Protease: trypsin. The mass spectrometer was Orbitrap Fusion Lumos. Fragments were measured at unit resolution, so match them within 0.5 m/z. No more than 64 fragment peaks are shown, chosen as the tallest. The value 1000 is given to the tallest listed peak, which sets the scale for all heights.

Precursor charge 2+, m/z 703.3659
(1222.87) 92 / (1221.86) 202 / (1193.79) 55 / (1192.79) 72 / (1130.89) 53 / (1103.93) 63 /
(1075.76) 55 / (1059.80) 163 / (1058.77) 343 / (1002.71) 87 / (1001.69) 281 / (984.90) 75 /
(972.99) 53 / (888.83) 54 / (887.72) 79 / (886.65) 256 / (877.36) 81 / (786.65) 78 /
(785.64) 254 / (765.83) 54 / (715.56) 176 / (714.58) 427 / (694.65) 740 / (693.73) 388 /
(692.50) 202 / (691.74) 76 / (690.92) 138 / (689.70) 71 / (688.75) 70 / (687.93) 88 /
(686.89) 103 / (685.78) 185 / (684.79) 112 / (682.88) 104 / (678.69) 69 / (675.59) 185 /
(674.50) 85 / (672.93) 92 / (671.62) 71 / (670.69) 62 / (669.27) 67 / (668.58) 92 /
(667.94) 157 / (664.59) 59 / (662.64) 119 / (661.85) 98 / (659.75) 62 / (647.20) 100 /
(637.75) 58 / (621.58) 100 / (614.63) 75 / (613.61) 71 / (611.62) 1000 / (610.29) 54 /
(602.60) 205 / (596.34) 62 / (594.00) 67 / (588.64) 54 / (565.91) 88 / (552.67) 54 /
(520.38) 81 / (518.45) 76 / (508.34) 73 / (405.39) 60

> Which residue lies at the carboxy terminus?
Residue: lysine (K).

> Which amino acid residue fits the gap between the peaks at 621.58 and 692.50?
For a gap of 70.92, the match is alanine (A), with residue mass 71.04.

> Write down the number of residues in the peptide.
Peptide length = 13 residues.

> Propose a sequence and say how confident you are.
LAYGDTAPVLEEK
ID confidence: high
Competing matches: none close

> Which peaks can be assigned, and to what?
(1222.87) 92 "y11 M+1" / (1221.86) 202 "y11" / (1193.79) 55 "unassigned" / (1192.79) 72 "unassigned" / (1130.89) 53 "unassigned" / (1103.93) 63 "unassigned" /
(1075.76) 55 "unassigned" / (1059.80) 163 "y10 M+1" / (1058.77) 343 "y10" / (1002.71) 87 "unassigned" / (1001.69) 281 "y9 or b10" / (984.90) 75 "unassigned" /
(972.99) 53 "unassigned" / (888.83) 54 "unassigned" / (887.72) 79 "y8 M+1" / (886.65) 256 "y8" / (877.36) 81 "unassigned" / (786.65) 78 "y7 M+1" /
(785.64) 254 "y7" / (765.83) 54 "unassigned" / (715.56) 176 "y6 M+1" / (714.58) 427 "y6" / (694.65) 740 "prec-H2O++" / (693.73) 388 "unassigned" /
(692.50) 202 "b7" / (691.74) 76 "unassigned" / (690.92) 138 "unassigned" / (689.70) 71 "unassigned" / (688.75) 70 "unassigned" / (687.93) 88 "unassigned" /
(686.89) 103 "unassigned" / (685.78) 185 "unassigned" / (684.79) 112 "unassigned" / (682.88) 104 "unassigned" / (678.69) 69 "unassigned" / (675.59) 185 "unassigned" /
(674.50) 85 "b7-H2O" / (672.93) 92 "unassigned" / (671.62) 71 "unassigned" / (670.69) 62 "unassigned" / (669.27) 67 "unassigned" / (668.58) 92 "unassigned" /
(667.94) 157 "unassigned" / (664.59) 59 "a7" / (662.64) 119 "unassigned" / (661.85) 98 "unassigned" / (659.75) 62 "unassigned" / (647.20) 100 "y12++" /
(637.75) 58 "unassigned" / (621.58) 100 "b6" / (614.63) 75 "unassigned" / (613.61) 71 "unassigned" / (611.62) 1000 "y11++" / (610.29) 54 "unassigned" /
(602.60) 205 "y11-H2O++" / (596.34) 62 "unassigned" / (594.00) 67 "unassigned" / (588.64) 54 "unassigned" / (565.91) 88 "unassigned" / (552.67) 54 "unassigned" /
(520.38) 81 "b5" / (518.45) 76 "y4" / (508.34) 73 "unassigned" / (405.39) 60 "unassigned"

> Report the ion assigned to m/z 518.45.
The peak at m/z 518.45 belongs to y4, i.e. the last 4 residues (LEEK), charge 1+.

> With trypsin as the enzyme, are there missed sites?
Zero.